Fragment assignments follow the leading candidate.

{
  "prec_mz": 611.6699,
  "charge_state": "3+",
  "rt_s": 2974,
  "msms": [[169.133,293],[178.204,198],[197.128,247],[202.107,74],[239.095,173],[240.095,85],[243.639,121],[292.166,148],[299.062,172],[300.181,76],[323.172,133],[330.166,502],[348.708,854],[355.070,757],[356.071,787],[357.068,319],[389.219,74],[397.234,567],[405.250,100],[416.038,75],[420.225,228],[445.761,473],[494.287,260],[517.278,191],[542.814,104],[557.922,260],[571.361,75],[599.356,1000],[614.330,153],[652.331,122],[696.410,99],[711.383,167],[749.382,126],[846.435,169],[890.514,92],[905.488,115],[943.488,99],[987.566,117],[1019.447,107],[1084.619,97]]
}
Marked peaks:
* 330.166 = y3
* 652.331 = y6
* 749.382 = y7
* 846.435 = y8
* 943.488 = y9
* 292.166 = b3
* 389.219 = b4
* 599.356 = b6
* 696.410 = b7
* 890.514 = b9
* 987.566 = b10
* 1084.619 = b11
* 571.361 = a6
* 323.172 = internal PPQ
* 405.250 = internal PPPL
* 420.225 = internal PPPQ
* 517.278 = internal PPPPQ
* 614.330 = internal PPPPPQ
Candidate sequences:
1. PPPPPLPPPPPPPPQPVD (prob. 99%)
Mods: none | Formula: C90H133N19O22 | Explained intensity: 36% | Bonds covered: 9 of 17 | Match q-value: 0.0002 | Taxon: Physcomitrium patens | Precursor neutral mass: 1831.988 Da

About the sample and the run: The sample was obtained from Physcomitrium patens. Peptidomic mass spectrometry of the moss Physcomitrella patens was used to validate translation of small open reading frames predicted in long non-coding RNAs. Sample conditions: material: gametophore; extract: endogenous peptides. No protease step here; the peptides were measured undigested. Run on Q Exactive HF, fragmented with HCD.